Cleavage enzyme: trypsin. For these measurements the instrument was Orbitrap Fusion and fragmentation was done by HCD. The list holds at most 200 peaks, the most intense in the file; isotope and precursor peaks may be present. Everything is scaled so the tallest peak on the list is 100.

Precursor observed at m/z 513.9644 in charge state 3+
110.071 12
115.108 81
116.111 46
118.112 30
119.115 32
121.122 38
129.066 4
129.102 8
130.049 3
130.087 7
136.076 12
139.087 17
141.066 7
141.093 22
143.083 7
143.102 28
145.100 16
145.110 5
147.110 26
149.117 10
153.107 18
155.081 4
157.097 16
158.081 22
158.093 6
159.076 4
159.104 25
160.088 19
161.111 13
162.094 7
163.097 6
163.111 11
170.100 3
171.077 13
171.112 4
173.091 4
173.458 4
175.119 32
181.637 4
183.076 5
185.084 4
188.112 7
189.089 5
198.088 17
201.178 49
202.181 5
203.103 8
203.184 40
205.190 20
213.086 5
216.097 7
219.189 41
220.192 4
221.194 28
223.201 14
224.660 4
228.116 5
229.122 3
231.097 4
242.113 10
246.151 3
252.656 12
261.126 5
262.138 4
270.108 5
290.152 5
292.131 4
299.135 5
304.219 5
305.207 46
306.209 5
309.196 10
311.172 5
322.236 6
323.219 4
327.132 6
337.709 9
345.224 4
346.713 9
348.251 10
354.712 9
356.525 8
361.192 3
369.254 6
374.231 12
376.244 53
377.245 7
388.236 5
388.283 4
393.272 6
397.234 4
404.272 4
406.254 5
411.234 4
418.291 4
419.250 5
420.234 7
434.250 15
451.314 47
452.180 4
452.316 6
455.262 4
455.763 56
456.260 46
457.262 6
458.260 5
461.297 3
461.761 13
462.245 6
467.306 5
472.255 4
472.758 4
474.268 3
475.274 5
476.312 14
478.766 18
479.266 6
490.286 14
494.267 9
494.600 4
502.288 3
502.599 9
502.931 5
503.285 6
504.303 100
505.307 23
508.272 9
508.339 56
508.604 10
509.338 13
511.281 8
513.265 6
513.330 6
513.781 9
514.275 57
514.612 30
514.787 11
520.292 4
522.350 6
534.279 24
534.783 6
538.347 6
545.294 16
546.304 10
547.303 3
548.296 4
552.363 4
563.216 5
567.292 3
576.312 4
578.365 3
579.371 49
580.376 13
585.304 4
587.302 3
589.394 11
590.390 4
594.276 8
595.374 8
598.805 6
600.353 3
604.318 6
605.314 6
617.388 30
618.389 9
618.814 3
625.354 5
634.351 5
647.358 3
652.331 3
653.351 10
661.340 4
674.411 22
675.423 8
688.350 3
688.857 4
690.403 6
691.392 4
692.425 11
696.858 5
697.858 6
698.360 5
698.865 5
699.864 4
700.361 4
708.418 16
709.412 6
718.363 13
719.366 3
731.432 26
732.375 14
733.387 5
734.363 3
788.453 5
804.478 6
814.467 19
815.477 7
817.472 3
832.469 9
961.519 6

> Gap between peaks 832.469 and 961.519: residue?
The match is glutamate (E): gap 129.050, residue mass 129.043.

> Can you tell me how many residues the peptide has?
Residue count: 10.

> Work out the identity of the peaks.
451.314 -> y(1) +K(+304.21), 508.339 -> y(2) +G, 579.371 -> y(3) +A, 708.418 -> y(4) +E, 354.712 -> y(4)(2+), 376.244 -> b(1) +(+304.21)-A, 504.303 -> b(2) +Q, 617.388 -> b(3) +L, 674.411 -> b(4) +G, 731.432 -> b(5) +G, 832.469 -> b(6) +T, 961.519 -> b(7) +E, 690.403 -> y(4)-18, 691.392 -> y(4)-17, 600.353 -> b(3)-17, 814.467 -> b(6)-18, 348.251 -> a(1), 476.312 -> a(2), 589.394 -> a(3), 804.478 -> a(6), 198.088 -> GGT-18 internal, 216.097 -> GGT internal, 115.108 -> reporter ion, 116.111 -> reporter ion, 118.112 -> reporter ion, 119.115 -> reporter ion, 121.122 -> reporter ion, 377.245 -> b(1) 13C, 452.316 -> y(1) 13C, 505.307 -> b(2) 13C, 509.338 -> y(2) 13C, 580.376 -> y(3) 13C, 618.389 -> b(3) 13C, 815.477 -> b(6)-18 13C

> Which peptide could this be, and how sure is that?
(+304.21)-AQLGGTEAGK(+304.21)
P(correct): 0.99

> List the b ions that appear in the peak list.
b1, b2, b3, b4, b5, b6 and b7.

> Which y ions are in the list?
y1, y2, y3 and y4.